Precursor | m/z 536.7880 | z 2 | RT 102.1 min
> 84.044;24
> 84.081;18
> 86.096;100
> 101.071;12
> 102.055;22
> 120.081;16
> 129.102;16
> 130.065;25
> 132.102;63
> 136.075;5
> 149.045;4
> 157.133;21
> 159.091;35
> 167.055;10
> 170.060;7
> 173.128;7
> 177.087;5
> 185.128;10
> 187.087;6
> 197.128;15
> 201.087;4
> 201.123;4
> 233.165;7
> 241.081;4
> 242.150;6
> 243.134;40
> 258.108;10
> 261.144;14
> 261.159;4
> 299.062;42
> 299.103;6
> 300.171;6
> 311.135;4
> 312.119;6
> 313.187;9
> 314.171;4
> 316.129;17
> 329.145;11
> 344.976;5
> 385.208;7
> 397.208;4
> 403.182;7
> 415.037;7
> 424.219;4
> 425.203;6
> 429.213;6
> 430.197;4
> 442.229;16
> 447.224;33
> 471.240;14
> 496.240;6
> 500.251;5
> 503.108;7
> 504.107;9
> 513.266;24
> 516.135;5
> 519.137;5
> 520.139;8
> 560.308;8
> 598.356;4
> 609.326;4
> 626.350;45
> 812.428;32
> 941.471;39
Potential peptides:
- ALQEALWEL [near certain]
Mods: none
Formula: C50H77N11O15
Precursor mass error: +1.3 ppm
Explained intensity: 69%
Backbone bonds with an ion: 7 of 8
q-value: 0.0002
Protein's organism: Homo sapiens
Order taken from the database: A1-L2
Peak labels: 84.044 [E-H2O immonium], 86.096 [L/I immonium], 101.071 [Q immonium], 102.055 [E immonium], 132.102 [y1], 157.133 [a2], 159.091 [W immonium], 185.128 [b2], 201.087 [int. EA], 242.150 [int. LQ], 243.134 [y2-H2O], 258.108 [int. QE], 261.144 [y2], 300.171 [int. LW], 311.135 [int. QEA-H2O], 313.187 [b3], 314.171 [int. EAL], 316.129 [int. WE], 329.145 [int. QEA], 424.219 [b4-H2O], 425.203 [b4-NH3], 429.213 [y3-H2O], 442.229 [b4], 447.224 [y3], 496.240 [b5-NH3], 500.251 [int. EALW], 513.266 [b5], 560.308 [y4], 598.356 [a6], 609.326 [b6-NH3], 626.350 [b6], 812.428 [b7], 941.471 [b8]

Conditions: Material from Homo sapiens was analysed. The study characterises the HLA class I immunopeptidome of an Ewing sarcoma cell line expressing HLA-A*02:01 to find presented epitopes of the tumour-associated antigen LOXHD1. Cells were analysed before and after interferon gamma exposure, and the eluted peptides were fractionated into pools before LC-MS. Digestion: none; peptides measured without protease treatment. The measurements used Orbitrap Fusion as the mass spectrometer and HCD for fragmentation.